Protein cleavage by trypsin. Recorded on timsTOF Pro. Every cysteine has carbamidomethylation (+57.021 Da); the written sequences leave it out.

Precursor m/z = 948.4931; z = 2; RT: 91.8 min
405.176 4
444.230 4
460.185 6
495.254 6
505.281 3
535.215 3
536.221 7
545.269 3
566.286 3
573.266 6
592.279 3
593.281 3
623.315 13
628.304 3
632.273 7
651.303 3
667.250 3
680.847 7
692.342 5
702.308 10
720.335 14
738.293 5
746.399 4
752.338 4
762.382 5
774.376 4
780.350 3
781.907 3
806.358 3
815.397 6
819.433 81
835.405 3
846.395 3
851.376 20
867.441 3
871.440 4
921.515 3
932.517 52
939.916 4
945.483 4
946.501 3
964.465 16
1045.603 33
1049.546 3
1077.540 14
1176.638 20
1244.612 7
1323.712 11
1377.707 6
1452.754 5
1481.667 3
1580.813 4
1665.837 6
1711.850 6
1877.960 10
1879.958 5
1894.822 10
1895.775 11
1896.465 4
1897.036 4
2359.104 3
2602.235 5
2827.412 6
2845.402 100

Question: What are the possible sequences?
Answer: LAMQEFMILPVGASNFK (firm)

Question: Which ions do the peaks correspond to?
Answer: y(8) = 819.433, y(9) = 932.517, y(10) = 1045.603, b(7) = 851.376, y(11) = 1176.638, b(8) = 964.465, b(9) = 1077.540, b(6) = 720.335, y(6) = 623.315, y(12) = 1323.712, b(5) = 573.266, y(15) = 1711.850, y(4) = 495.254, int(AMQE) = 460.185, a(6) = 692.342, y(13) = 1452.754, y(14) = 1580.813, int(QEF) = 405.176, b(4) = 444.230, y(14)-H2O++ = 781.907, a(5) = 545.269, int(FMIL) = 505.281, a(9) = 1049.546, y(5) = 566.286

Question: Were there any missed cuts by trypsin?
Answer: No missed cleavages.

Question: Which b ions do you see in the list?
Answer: b4, b5, b6, b7, b8 and b9.

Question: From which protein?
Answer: phosphopyruvate hydratase (eno1a, A0A6P6MKR9, Carassius auratus), residues 163 to 179; it is shared, with other genes numbering 9.